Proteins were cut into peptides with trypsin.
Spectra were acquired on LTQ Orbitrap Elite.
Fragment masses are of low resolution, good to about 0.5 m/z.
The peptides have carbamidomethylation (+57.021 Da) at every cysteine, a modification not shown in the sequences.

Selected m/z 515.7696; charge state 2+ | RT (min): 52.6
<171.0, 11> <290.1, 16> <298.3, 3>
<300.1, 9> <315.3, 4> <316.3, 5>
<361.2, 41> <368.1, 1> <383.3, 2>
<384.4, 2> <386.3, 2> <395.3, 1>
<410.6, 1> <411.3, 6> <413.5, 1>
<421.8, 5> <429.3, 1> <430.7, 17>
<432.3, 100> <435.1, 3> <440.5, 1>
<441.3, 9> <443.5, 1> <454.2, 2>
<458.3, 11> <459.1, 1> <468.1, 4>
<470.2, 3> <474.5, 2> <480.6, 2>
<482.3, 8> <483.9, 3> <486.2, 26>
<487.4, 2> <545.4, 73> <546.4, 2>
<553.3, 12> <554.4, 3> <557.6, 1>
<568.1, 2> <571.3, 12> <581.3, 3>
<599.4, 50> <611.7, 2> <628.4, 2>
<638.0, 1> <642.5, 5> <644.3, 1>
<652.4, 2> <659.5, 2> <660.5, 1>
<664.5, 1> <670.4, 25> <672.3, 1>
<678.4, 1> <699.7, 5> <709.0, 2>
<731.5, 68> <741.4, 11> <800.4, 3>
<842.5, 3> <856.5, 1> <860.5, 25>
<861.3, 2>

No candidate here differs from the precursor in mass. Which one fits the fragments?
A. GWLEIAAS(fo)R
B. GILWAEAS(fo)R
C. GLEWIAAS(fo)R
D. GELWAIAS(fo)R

C: GLEWIAAS(fo)R. Matches among the b and y ions: 10 for A, 10 for B, 14 for C and 12 for D.

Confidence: 0.90
Assignments: 290.1 = y2, 361.2 = y3, 432.3 = y4, 545.4 = y5, 731.5 = y6, 860.5 = y7, 430.7 = y7^2, 171.0 = b2, 300.1 = b3, 486.2 = b4, 599.4 = b5, 670.4 = b6, 741.4 = b7, 842.5 = y7-H2O, 421.8 = y7-H2O^2, 581.3 = b5-H2O, 458.3 = a4, 571.3 = a5, 642.5 = a6, 487.4 = b4 13C, 546.4 = y5 13C, 861.3 = y7 13C